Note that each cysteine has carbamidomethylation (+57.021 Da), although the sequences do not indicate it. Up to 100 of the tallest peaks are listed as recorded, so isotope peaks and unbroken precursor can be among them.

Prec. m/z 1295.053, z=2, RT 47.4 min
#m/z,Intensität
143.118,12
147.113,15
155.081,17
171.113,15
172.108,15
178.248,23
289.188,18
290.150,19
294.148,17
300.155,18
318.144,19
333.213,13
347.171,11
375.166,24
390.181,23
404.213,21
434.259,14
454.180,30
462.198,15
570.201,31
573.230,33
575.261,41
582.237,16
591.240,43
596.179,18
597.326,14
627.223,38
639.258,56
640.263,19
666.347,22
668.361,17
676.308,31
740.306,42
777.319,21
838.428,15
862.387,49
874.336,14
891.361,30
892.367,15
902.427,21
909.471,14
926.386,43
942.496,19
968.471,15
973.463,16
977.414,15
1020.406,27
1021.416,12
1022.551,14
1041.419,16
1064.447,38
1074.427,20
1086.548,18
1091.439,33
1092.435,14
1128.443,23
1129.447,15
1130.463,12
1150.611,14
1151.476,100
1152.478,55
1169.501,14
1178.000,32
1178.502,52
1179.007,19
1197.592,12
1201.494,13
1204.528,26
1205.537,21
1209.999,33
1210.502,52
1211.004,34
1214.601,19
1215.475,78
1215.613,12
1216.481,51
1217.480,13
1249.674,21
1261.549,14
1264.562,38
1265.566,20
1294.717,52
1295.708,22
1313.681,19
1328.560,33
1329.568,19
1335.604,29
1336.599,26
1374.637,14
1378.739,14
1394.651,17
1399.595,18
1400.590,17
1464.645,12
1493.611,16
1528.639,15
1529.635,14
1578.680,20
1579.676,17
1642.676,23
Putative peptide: GLPGYGSEWNEAISSDWTGQCM[+15.9949]K (99%)
Modified residues: oxidation on M22
Formula: C111H161N29O39S2
Bond coverage: 15 of 22
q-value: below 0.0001
Measured neutral mass: 2588.091 Da
What each peak is: a2 = 143.118, y1 = 147.113, b2 = 171.113, y2 = 294.148, internal PGY = 318.144, internal PGYG = 375.166, y3-CH4SO = 390.181, y3 = 454.180, internal PGYGS = 462.198, y5-CH4SO = 575.261, y4 = 582.237, internal PGYGSE = 591.240, y5 = 639.258, y5 M+1 = 640.263, y6-CH4SO = 676.308, y6 = 740.306, y7-CH4SO = 862.387, y7 = 926.386, y8-CH4SO = 977.414, y8 = 1041.419, y9-CH4SO = 1064.447, y9 = 1128.443, y9 M+1 = 1129.447, y10-CH4SO = 1151.476, y10-CH4SO M+1 = 1152.478, y21-CH4SO++ = 1178.000, y21-CH4SO++ M+1 = 1178.502, y21-CH4SO++ M+2 = 1179.007, y21-NH3++ = 1201.494, y21++ = 1209.999, y21++ M+1 = 1210.502, y21++ M+2 = 1211.004, y10 = 1215.475, y10 M+1 = 1216.481, y10 M+2 = 1217.480, b12 = 1261.549, y11-CH4SO = 1264.562, y11-CH4SO M+1 = 1265.566, y11 = 1328.560, y11 M+1 = 1329.568, y12-CH4SO = 1335.604, y12-CH4SO M+1 = 1336.599, b13 = 1374.637, y12 = 1399.595, y12 M+1 = 1400.590, y13-CH4SO = 1464.645, y13 = 1528.639, y13 M+1 = 1529.635, y14-CH4SO = 1578.680, y14-CH4SO M+1 = 1579.676, y14 = 1642.676

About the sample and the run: Sample organism: Prevotella intermedia ATCC 25611 = DSM 20706. The sample: strain: ATCC 25611. The protein sample was treated with trypsin for digestion. The instrument was Orbitrap Fusion Lumos.